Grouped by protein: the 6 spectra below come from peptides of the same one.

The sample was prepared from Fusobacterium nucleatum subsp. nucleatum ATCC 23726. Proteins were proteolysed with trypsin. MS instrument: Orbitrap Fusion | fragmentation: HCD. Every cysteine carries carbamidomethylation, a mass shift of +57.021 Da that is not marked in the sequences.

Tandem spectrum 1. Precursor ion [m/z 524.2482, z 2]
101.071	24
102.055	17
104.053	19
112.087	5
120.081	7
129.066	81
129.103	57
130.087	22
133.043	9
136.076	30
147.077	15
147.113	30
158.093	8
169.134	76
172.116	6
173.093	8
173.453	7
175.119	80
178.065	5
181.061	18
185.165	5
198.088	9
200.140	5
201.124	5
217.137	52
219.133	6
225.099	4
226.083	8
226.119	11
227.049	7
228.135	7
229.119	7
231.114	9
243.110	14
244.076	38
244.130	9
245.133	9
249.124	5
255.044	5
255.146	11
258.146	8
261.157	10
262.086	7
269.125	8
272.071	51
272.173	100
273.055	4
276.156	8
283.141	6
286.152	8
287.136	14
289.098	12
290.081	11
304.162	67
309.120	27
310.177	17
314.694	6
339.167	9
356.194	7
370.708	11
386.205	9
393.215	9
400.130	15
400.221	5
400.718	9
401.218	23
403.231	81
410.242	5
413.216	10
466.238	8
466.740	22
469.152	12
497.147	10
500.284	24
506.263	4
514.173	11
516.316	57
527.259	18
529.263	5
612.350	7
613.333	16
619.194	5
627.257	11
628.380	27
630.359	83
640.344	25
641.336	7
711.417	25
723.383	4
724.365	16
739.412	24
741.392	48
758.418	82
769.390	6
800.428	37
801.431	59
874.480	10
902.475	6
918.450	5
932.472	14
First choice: ECQNLVER (99%)
Fragment annotation:
- 630.359: y5
- 758.418: y6
- 403.231: y3
- 175.119: y1
- 304.162: y2
- 516.316: y4
- 272.071: b2-H2O
- 741.392: y6-NH3
- 101.071: imm. Q
- 102.055: a1
- 613.333: y5-NH3
- 400.130: b3-H2O
- 287.136: y2-NH3
- 627.257: b5-H2O
- 290.081: b2
- 370.708: y6-H2O++
- 514.173: b4-H2O
- 133.043: imm. C(cam)
- 386.205: y3-NH3
- 286.152: y2-H2O
- 158.093: y1-NH3
- 356.194: int QNL
- 612.350: y5-H2O
- 262.086: a2
- 918.450: y7
- 112.087: imm. R-NH3
Probable co-eluting peptide: LMGDKVEPR (2+, m/z 522.78): b2 245.133, y2 272.173, y3 401.218, y4 500.284, y5 628.380, y7 800.428

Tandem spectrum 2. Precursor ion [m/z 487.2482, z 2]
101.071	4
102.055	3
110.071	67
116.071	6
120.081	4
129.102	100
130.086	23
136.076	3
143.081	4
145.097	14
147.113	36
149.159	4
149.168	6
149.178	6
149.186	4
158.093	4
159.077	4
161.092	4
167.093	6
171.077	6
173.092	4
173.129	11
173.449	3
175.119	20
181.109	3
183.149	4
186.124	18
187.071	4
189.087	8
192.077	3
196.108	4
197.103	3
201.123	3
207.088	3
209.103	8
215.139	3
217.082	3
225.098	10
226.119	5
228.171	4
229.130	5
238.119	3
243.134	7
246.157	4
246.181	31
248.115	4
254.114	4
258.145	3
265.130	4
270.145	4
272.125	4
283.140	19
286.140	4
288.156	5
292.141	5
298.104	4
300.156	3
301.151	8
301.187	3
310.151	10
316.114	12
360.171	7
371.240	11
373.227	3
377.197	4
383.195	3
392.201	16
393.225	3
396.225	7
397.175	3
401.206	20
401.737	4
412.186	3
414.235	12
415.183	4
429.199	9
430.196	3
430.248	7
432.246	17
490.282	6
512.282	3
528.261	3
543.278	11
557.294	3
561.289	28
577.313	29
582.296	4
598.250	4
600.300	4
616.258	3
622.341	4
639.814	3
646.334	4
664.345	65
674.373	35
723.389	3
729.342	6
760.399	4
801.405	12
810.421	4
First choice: TAHSSIMAR (99%)
Fragment annotation:
- 110.071: imm. H
- 664.345: y6
- 577.313: y5
- 401.206: y7++
- 175.119: y1
- 392.201: y7-H2O++
- 145.097: a2
- 801.405: y7
- 310.151: b3
- 360.171: y3-NH3
- 490.282: y4
- 229.130: y2-NH3
- 292.141: b3-H2O
- 288.156: int SSI
- 377.197: y3
- 646.334: y6-H2O
- 158.093: y1-NH3
- 270.145: int SSI-H2O
- 246.157: y2
- 173.092: b2
Probable co-eluting peptide: DGKIEGEVK (2+, m/z 487.76): y1 147.113, y2 246.181, b3 301.151, b4 414.235, y4 432.246, b5 543.278, y5 561.289, b6 600.300, y6 674.373, b7 729.342

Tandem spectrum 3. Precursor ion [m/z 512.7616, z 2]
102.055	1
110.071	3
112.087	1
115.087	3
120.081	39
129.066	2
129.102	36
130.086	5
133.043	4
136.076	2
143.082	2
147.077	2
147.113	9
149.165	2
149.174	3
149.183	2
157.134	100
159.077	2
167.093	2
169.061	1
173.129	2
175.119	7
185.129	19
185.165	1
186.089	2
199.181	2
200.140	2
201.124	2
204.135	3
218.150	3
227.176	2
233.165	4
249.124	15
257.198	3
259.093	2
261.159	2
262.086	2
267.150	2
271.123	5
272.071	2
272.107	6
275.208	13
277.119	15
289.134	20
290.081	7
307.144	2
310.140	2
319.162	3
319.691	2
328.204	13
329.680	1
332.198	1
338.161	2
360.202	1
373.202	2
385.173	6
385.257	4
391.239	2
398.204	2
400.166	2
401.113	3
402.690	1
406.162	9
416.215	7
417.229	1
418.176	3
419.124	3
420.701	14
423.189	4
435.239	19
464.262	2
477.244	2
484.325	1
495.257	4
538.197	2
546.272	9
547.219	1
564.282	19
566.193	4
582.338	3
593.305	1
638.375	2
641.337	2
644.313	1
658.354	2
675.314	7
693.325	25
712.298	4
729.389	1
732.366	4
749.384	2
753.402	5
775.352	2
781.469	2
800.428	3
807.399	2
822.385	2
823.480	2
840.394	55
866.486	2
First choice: AIFEECKK (99%)
Fragment annotation:
- 157.134: a2
- 840.394: y6
- 120.081: imm. F
- 129.102: y1-H2O
- 693.325: y5
- 289.134: int CK
- 185.129: b2
- 564.282: y4
- 435.239: y3
- 277.119: int FE
- 249.124: int FE-CO
- 420.701: y6++
- 275.208: y2
- 406.162: int FEE
- 546.272: y4-H2O
- 147.113: y1
- 290.081: int EC
- 675.314: y5-H2O
- 130.086: y1-NH3
- 566.193: int FEEC
- 233.165: int IF-CO
- 133.043: imm. C(cam)
- 418.176: int ECK
- 419.124: int EEC
- 257.198: y2-H2O
- 401.113: int EEC-H2O
- 822.385: y6-H2O
- 400.166: int ECK-H2O
- 272.071: int EC-H2O
- 338.161: y5-H2O++
- 477.244: y7++
- 259.093: int EE
- 261.159: int IF
- 262.086: int EC-CO
- 547.219: int EECK
- 332.198: b3
- 417.229: y3-H2O
- 102.055: imm. E

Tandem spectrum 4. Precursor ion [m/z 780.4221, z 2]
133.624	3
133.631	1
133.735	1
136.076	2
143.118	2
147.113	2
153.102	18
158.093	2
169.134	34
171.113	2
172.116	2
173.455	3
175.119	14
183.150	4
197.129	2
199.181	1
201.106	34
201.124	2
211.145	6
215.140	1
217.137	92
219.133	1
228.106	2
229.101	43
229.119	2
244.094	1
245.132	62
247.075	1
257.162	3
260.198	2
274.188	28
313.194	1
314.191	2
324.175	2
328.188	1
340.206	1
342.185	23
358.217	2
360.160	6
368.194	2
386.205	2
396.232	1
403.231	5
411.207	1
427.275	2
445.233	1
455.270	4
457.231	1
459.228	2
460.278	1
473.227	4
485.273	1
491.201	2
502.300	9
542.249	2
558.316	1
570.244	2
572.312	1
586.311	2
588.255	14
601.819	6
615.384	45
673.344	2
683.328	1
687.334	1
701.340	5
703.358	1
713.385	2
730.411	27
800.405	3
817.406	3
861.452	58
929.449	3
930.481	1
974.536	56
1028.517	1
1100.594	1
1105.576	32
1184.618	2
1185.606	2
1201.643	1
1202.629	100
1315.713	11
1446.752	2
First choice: IMLPMIMDIVEVR (99%)
Fragment annotation:
- 1202.629: y10
- 217.137: a2
- 245.132: b2
- 861.452: y7
- 974.536: y8
- 615.384: y5
- 229.101: int PM
- 201.106: int PM-CO
- 1105.576: y9
- 274.188: y2
- 730.411: y6
- 342.185: int MLP
- 175.119: y1
- 588.255: int PMIMD
- 1315.713: y11
- 502.300: y4
- 601.819: y10++
- 211.145: int LP
- 360.160: int IMD
- 403.231: y3
- 701.340: int PMIMDI
- 473.227: int MLPM
- 183.150: int LP-CO
- 455.270: b4
- 257.162: y2-NH3
- 229.119: int DI
- 201.124: int DI-CO
- 459.228: int MDIV
- 427.275: a4
- 1185.606: y10-NH3
- 358.217: b3
- 713.385: y6-NH3
- 586.311: b5
- 158.093: y1-NH3
- 386.205: y3-NH3
- 1446.752: y12
- 1184.618: y10-H2O
- 491.201: int MIMD
- 340.206: b3-H2O
- 247.075: int MD
- 485.273: y4-NH3
- 328.188: int DIV
- 558.316: a5
- 457.231: int DIVE

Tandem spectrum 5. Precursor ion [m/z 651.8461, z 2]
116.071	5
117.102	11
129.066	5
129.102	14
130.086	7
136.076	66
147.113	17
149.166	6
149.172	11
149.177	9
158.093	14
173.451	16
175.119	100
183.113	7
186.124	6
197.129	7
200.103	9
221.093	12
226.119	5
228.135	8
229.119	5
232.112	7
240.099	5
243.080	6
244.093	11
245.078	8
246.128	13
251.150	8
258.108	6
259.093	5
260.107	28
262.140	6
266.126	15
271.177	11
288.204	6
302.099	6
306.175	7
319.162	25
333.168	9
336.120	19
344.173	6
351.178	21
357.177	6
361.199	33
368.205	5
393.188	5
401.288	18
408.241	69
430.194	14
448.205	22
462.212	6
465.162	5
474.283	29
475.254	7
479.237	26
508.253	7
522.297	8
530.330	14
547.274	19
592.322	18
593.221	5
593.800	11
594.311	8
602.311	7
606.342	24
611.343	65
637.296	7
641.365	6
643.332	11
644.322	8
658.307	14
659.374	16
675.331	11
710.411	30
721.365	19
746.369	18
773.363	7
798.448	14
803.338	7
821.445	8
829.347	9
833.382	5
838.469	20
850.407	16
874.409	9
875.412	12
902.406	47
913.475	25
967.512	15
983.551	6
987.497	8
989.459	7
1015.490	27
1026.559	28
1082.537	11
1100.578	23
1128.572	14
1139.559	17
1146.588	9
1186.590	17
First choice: VCLDREEILR (99%)
Fragment annotation:
- 175.119: y1
- 408.241: y6++
- 902.406: b7
- 1026.559: y8-NH3
- 260.107: b2
- 1015.490: b8
- 913.475: y7-NH3
- 1100.578: a9
- 401.288: y3
- 1186.590: y9-NH3
- 659.374: y5
- 1128.572: b9
- 158.093: y1-NH3
- 798.448: y6-NH3
- 530.330: y4
- 271.177: y2-NH3
- 593.800: y9-NH3++
- 643.332: precursor-NH3++
- 874.409: a7
- 522.297: y8++
- 644.322: b5
- 987.497: a8
- 232.112: a2
- 508.253: b8++
- 773.363: b6
- 602.311: y9++
- 641.365: y5-H2O
- 288.204: y2
Probable co-eluting peptide: NVHQLEELNEAQVEGDK (3+, m/z 651.32): y1 147.113, y2 262.140, y3 319.162, b3 351.178, y4 448.205, b4 479.237, y5 547.274, b5 592.322, y6 675.331, b6 721.365, y7 746.369, b7 850.407, y8 875.412, y9 989.459

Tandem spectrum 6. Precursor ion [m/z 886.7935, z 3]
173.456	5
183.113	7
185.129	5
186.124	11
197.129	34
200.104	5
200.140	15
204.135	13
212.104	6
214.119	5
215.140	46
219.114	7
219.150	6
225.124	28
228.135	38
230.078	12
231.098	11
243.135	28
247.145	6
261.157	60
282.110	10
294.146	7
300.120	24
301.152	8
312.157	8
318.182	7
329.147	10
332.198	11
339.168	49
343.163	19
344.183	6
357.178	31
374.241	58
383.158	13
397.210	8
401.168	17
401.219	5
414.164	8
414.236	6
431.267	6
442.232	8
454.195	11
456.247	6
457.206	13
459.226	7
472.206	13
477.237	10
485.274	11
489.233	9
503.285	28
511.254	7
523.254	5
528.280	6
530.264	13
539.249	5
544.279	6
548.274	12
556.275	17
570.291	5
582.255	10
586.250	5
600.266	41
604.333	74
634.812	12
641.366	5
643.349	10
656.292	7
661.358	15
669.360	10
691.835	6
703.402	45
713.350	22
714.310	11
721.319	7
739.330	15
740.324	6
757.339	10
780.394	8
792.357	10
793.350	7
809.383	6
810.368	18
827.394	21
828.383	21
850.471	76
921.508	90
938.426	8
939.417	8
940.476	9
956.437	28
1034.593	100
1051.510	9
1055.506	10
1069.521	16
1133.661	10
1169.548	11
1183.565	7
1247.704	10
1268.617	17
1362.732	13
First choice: ELNPSDTAQINLDNVLAFVTEIGGK (99%)
Fragment annotation:
- 1034.593: y10
- 921.508: y9
- 850.471: y8
- 604.333: y6
- 261.157: y3
- 374.241: y4
- 339.168: b3-H2O
- 215.140: a2
- 703.402: y7
- 600.266: int PSDTAQ
- 228.135: int LN
- 357.178: b3
- 243.135: b2
- 503.285: y5
- 225.124: b2-H2O
- 956.437: b9
- 300.120: int PSD
- 828.383: b8
- 343.163: int NLD
- 810.368: b8-H2O
- 401.168: int PSDT
- 1069.521: b10
- 200.140: int LN-CO
- 739.330: b7-H2O
- 204.135: y2
- 1362.732: y13
- 472.206: int PSDTA
- 457.206: int NLDN
- 230.078: int DN
- 231.098: int TE
- 332.198: int LAF
- 186.124: y2-H2O
- 485.274: y5-H2O
- 477.237: int FVTE
- 329.147: int DNV
- 1133.661: y11
- 282.110: int PSD-H2O
- 1247.704: y12
- 757.339: b7
- 1051.510: b10-H2O
- 938.426: b9-H2O
- 414.164: int NPSD
- 301.152: int TAQ
- 442.232: int LDNV
- 939.417: b9-NH3
- 656.292: b6
- 318.182: int AFV
- 219.114: int AF
- 1183.565: b11
- 219.150: int FV-CO
- 247.145: int FV
- 344.183: int TEI
- 431.267: int VLAF
- 414.236: int TAQI
- 456.247: int INLD
- 212.104: int NP
- 200.104: int AQ
- 214.119: int NV
- 185.129: int LA
- 523.254: b5-H2O

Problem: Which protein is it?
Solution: Phosphoenolpyruvate-protein phosphotransferase (ptsP, D5RFR8).

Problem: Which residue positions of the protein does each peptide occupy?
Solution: ELNPSDTAQINLDNVLAFVTEIGGK (165-189), TAHSSIMAR (190-198), VCLDREEILR (365-374), IMLPMIMDIVEVR (391-403), AIFEECKK (407-414), ECQNLVER (547-554).

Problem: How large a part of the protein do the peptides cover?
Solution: Of 575 residues, they cover 73 (13%).